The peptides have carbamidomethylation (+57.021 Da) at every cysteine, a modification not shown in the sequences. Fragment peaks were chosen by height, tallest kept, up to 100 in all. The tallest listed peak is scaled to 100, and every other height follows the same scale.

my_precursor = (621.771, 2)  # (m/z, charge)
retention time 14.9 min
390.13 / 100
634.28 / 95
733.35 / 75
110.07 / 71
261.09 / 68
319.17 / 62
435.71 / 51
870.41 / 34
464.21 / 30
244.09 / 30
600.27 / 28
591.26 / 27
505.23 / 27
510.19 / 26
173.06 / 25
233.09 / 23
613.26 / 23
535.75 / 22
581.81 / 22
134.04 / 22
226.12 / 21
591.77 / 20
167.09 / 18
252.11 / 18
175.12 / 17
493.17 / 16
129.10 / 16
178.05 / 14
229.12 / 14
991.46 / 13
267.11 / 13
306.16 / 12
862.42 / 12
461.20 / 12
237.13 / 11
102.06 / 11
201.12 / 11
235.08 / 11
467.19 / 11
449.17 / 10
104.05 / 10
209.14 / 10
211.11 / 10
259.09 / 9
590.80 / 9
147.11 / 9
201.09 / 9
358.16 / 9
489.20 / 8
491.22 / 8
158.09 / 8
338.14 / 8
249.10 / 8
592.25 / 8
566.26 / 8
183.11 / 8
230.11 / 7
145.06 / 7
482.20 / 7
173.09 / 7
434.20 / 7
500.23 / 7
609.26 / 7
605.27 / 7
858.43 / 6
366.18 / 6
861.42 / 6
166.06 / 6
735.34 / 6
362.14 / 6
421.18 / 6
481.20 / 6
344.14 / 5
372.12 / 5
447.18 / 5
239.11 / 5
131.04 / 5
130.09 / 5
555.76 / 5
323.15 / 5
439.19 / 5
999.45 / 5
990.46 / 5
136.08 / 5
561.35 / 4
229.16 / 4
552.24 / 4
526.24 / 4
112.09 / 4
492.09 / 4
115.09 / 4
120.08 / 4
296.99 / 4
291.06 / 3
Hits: {"[+43.0058]-EAEHVEADSGR": "90%"}
Calculated monoisotopic mass: 1241.5273 Da
Matched intensity: 51%
Bonds covered: 9 of 10
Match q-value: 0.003
Precursor neutral mass: 1241.527 Da
Explained peaks: Imm-E 102.06 | Imm-H 110.07 | Imm-R-NH3 112.09 | a1 145.06 | y1-NH3 158.09 | b1 173.06 | int AE-CO 173.09 | y1 175.12 | int AE 201.09 | int VE-CO 201.12 | int HV-CO 209.14 | int VE-H2O 211.11 | int VE 229.12 | int HV 237.13 | int EH-CO 239.11 | b2 244.09 | int EH-H2O 249.10 | int EH 267.11 | y3 319.17 | int AEH 338.14 | int EHV 366.18 | y4 434.20 | y8++ 435.71 | a4 482.20 | y9++ 500.23 | y5 505.23 | b4 510.19 | y10++ 535.75 | b5-H2O 591.26 | b5 609.26 | precursor-NH3++ 613.26 | y6 634.28 | y7 733.35 | y8 870.41 | y9 999.45

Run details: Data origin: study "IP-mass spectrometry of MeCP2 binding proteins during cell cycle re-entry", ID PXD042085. The sample was prepared from Mus musculus. Experimental condition: strain: NIH3T3; material: cells; time: 9 hours. The proteins underwent trypsin digestion. The data come from Q Exactive.